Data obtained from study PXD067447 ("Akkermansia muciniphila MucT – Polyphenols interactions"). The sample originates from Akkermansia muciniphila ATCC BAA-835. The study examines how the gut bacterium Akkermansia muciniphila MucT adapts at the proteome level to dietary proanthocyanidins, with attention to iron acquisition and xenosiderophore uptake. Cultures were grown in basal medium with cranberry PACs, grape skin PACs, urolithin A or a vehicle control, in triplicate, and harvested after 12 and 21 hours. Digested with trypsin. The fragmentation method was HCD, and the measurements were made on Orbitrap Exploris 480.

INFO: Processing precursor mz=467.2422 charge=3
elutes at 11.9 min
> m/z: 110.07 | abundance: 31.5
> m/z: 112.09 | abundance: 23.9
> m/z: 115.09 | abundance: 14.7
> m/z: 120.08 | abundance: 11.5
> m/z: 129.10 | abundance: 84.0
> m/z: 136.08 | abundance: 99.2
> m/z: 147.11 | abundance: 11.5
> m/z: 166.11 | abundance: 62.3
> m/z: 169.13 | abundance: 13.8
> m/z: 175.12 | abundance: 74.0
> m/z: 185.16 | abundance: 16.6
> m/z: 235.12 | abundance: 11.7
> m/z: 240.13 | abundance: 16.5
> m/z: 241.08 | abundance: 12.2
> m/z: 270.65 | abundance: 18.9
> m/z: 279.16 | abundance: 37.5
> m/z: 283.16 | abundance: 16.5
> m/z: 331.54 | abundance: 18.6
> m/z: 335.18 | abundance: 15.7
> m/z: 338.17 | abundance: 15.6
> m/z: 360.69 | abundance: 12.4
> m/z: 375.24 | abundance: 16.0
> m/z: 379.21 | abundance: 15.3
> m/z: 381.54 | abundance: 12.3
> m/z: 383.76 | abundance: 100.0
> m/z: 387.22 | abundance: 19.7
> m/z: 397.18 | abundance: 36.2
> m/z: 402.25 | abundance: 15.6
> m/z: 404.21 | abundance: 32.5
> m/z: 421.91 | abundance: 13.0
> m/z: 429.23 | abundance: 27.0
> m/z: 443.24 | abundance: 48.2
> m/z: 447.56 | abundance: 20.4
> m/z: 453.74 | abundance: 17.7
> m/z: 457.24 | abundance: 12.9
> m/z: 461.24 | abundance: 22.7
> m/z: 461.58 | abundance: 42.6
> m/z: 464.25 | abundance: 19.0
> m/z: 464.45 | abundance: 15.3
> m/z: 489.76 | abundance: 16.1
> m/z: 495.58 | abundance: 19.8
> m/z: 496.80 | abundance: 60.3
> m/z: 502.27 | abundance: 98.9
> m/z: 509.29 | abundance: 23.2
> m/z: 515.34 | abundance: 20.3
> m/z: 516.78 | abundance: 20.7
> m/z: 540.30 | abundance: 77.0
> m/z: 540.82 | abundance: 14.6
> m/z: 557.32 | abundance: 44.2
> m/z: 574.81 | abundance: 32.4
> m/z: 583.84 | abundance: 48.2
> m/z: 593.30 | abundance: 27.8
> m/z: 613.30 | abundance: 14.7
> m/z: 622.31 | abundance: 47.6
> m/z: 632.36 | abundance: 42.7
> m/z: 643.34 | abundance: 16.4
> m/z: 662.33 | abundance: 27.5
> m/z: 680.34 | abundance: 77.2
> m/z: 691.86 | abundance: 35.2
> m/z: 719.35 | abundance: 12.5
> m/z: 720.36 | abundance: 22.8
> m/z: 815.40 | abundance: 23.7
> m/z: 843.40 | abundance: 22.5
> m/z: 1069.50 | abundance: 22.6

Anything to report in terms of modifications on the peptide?
Yes, this peptide carries cyclisation to pyroglutamate on the N-terminus.

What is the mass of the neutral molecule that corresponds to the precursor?
From (m/z − 1.00728) × 3 we get 1398.705 Da.

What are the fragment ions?
175.12 y1, 166.11 y2++, 557.32 y4, 279.16 y4++, 360.69 y5++, 404.21 y6++, 453.74 y7++, 502.27 y8++, 335.18 y8+++, 387.22 y9+++, 241.08 b2, 397.18 b3, 593.30 b5, 680.34 b6, 843.40 b7, 1069.50 b9, 613.30 b10++, 443.24 y3-NH3, 270.65 y4-NH3++, 662.33 b6-H2O, 815.40 a7, 461.24 precursor-H2O+++, 112.09 imm(R-NH3), 136.08 imm(Y)

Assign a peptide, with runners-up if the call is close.
(pyro)-QERPVSYPERR, near certain, 99%